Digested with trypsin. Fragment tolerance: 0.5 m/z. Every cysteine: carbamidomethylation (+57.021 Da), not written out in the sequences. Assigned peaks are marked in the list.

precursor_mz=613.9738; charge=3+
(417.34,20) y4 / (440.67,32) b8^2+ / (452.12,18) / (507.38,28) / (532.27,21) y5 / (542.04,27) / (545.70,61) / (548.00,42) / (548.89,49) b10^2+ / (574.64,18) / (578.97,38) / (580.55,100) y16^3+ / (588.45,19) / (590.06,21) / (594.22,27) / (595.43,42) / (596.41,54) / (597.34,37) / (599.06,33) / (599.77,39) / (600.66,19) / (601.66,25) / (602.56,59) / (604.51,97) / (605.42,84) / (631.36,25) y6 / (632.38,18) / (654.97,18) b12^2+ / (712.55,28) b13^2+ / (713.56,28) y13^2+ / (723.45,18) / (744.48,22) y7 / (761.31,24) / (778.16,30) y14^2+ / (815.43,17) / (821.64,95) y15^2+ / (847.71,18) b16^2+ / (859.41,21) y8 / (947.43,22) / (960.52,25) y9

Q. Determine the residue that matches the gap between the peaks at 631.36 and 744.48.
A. That is a gap of 113.12, so it matches leucine or isoleucine (L/I) (residue mass 113.08).

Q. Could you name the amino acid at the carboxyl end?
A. K, that is, lysine.

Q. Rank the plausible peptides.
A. TPSEAEHKTDIVDGVNK (99%)

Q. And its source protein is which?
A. non-specific serine/threonine protein kinase (CGI_10026549, K1RBU9), residues 140 to 156.

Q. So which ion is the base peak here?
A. The peak at m/z 580.55 comes from y16^3+, that is, the last 16 residues (PSEAEHKTDIVDGVNK), charge 3+.

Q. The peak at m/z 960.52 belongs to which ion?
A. m/z 960.52 corresponds to y9, i.e. the last 9 residues (TDIVDGVNK), charge 1+.

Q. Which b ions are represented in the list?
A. b8, b10, b12, b13 and b16.